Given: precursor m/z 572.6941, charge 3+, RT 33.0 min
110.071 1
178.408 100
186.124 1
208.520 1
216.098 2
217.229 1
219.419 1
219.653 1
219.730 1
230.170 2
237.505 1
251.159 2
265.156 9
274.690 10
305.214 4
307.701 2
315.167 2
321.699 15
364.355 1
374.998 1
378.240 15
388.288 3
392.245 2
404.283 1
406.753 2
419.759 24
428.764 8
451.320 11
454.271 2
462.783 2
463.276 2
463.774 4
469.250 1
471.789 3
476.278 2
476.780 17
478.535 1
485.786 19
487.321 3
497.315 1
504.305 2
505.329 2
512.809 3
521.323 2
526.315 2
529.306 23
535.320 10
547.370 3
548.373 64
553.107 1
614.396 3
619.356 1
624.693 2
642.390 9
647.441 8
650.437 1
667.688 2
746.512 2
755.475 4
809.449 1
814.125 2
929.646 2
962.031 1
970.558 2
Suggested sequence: (+304.21)-SHILTNVVPK(+304.21) - confident
Modified residues: a TMTpro tag on the N-terminus and a TMTpro tag on K10
Molecular formula: C66[13C]14H136N16[15N]4O20
Calculated monoisotopic mass: 1715.0591 Da
Bonds covered: 9 of 9
From protein: N-acetyltaurine hydrolase (PTER, Q96BW5)
Species: Homo sapiens
Precursor neutral mass: 1715.060 Da
Termini: one end was not made by the enzyme
Order not fixed by the main ion series: none
Ion assignments: 451.320 (y1), 548.373 (y2), 274.690 (y2++), 647.441 (y3), 746.512 (y4), 392.245 (b1), 529.306 (b2), 265.156 (b2++), 642.390 (b3), 321.699 (b3++), 755.475 (b4), 378.240 (b4++), 428.764 (b5++), 970.558 (b6), 485.786 (b6++), 535.320 (b7++), 419.759 (b5-H2O++), 476.780 (b6-H2O++), 526.315 (b7-H2O++), 614.396 (a3), 216.098 (internal-TN), 315.167 (internal-TNV), 110.071 (H immonium), 305.214 (cleaved tag)

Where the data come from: The analysed material came from Homo sapiens. Conditions of this sample: strain: HCT116; material: cell lysate; extract: soluble fraction after 48-58 °C heat gradient; multiplexed treatments: water control, O-acetyl-ADP-ribose, ADP-ribose, nicotinamide, NAD, AMP (1 mM each). Protease for the digest: trypsin. Mass spectrometer: Orbitrap Fusion Lumos. Fragmentation method: HCD.